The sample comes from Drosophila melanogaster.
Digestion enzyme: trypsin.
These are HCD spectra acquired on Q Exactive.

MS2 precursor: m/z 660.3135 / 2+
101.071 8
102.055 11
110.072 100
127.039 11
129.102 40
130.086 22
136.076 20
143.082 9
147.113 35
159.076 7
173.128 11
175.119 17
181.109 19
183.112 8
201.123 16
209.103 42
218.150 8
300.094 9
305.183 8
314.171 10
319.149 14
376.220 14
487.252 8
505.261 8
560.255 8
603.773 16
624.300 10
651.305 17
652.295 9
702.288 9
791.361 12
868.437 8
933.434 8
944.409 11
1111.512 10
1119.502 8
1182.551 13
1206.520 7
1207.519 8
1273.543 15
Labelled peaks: [(110.072, "Imm-H"), (209.103, "b2"), (129.102, "y1-H2O"), (147.113, "y1"), (130.086, "y1-NH3"), (136.076, "Imm-Y"), (181.109, "a2"), (651.305, "precursor-H2O^2"), (201.123, "y2-NH3"), (376.220, "y4"), (319.149, "b3-H2O"), (1182.551, "y11"), (102.055, "Imm-E"), (944.409, "b8"), (314.171, "internal-LEA"), (702.288, "b6"), (487.252, "y5-H2O"), (101.071, "Imm-Q"), (505.261, "y5"), (305.183, "y3"), (218.150, "y2"), (868.437, "y8"), (159.076, "internal-AS")]
Hits:
1. HAQDYSLEASAK | 99%
Formula: C56H86N16O21 | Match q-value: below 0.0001 | Protein match: Apolipophorins (apolpp, Q9V496) | Observed mass: 1318.612 Da | Residues whose order the peaks leave open: Q3-D4, Y5-S6